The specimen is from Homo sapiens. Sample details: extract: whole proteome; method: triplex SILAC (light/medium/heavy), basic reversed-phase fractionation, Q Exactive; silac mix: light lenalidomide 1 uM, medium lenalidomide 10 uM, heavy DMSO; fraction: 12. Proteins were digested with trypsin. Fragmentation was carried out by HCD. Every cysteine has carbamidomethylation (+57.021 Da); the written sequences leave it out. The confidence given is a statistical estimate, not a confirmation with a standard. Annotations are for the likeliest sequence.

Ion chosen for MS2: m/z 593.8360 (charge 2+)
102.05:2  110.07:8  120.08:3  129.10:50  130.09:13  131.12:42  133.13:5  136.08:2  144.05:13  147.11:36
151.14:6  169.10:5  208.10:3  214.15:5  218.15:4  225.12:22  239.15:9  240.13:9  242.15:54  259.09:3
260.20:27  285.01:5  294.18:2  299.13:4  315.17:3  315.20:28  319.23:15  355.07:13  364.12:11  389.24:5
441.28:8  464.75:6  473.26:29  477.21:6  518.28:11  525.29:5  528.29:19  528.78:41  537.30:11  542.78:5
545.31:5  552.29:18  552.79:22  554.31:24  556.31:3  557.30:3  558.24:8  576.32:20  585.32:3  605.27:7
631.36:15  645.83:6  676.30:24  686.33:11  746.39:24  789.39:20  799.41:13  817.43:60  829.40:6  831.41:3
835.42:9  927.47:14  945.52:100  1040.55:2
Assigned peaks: 102.05 (imm E), 129.10 (y(1)-18), 130.09 (y(1)-17), 147.11 (y(1)), 214.15 (a(2)), 225.12 (b(2)-17), 242.15 (b(2)), 259.09 (EE internal), 260.20 (y(2)), 315.17 (KAD internal), 389.24 (y(3)), 441.28 (b(4)), 464.75 (y(8)-17^2), 473.26 (y(8)^2), 518.28 (y(4)), 528.29 (y(9)-18^2), 528.78 (y(9)-17^2), 537.30 (y(9)^2), 556.31 (b(5)), 585.32 (precursor-17^2), 631.36 (y(5)), 746.39 (y(6)), 799.41 (y(7)-18), 817.43 (y(7)), 927.47 (b(8)), 945.52 (y(8)), 1040.55 (b(9))
Peptide: LQKADIEEIK
Conf.: very high, 99%
Calculated monoisotopic mass: 1185.6605 Da
Backbone bonds with an ion: 9 of 9
Order taken from the database: none